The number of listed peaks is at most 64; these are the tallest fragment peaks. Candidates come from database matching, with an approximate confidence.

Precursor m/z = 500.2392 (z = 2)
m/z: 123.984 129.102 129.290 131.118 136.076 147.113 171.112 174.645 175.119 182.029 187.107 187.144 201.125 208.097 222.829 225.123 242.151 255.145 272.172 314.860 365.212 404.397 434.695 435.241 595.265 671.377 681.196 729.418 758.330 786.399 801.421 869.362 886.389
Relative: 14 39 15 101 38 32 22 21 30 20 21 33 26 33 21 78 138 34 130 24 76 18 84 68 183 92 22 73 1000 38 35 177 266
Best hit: IQYC(cam)YPR (99%)
Modifications: carbamidomethylation on C4
Chemical formula: C45H66N12O12S
Monoisotopic mass: 998.4644 Da
Cleavages seen: 6 of 6
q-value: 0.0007
From protein: DNA primase (LOC113504498, A0A7E5WR47)
Order not fixed by the main ion series: none
Ions assigned: 136.08 [imm Y] | 175.12 [y1+] | 225.12 [b2-NH3+] | 242.15 [b2+] | 255.15 [y2-NH3+] | 272.17 [y2+] | 435.24 [y3+] | 595.27 [y4+] | 758.33 [y5+] | 869.36 [y6-NH3+] | 886.39 [y6+]

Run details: The study covers Spodoptera frugiperda and Trichoplusia ni. Sample conditions: strain: High Five; material: cells; extract: tryptic peptides, high pH reversed-phase prefractionated; method: MaxQuant Andromeda peak list, HCD FTMS. The sample was digested using trypsin. Fragments with a clear isotope pattern were recalculated as singly charged ions.